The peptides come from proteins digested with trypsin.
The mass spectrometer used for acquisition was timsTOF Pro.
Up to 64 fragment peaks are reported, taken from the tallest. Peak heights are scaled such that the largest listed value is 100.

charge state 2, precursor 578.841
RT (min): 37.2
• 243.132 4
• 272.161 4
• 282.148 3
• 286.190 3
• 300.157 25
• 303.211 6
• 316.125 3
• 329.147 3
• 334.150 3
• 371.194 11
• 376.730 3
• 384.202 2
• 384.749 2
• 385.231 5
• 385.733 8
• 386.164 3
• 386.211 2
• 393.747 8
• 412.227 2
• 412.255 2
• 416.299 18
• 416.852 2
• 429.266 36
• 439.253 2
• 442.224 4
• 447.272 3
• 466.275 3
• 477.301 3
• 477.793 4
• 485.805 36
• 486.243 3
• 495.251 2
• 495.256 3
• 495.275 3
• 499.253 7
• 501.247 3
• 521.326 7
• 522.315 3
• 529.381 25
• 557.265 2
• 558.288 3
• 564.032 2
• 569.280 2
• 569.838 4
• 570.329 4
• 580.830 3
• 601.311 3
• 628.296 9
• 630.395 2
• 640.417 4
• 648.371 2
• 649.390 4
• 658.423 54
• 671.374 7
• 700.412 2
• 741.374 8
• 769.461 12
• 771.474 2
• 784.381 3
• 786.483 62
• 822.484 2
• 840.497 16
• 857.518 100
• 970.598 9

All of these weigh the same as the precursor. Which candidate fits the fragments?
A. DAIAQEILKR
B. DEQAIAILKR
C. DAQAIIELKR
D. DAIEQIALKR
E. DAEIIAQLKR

Option A.

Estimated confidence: very strong, 99%
Peak assignments:
272.161	a3
282.148	b3-H2O
286.190	y2-NH3
300.157	b3
303.211	y2
329.147	AQE internal
371.194	b4
385.231	y6-NH3²⁺
393.747	y6²⁺
416.299	y3
429.266	y7²⁺
477.301	y8-NH3²⁺
485.805	y8²⁺
499.253	b5
521.326	y9²⁺
529.381	y4
569.838	precursor-H2O²⁺
570.329	precursor-NH3²⁺
628.296	b6
640.417	y5-H2O
658.423	y5
741.374	b7
769.461	y6-NH3
786.483	y6
840.497	y7-NH3
857.518	y7
970.598	y8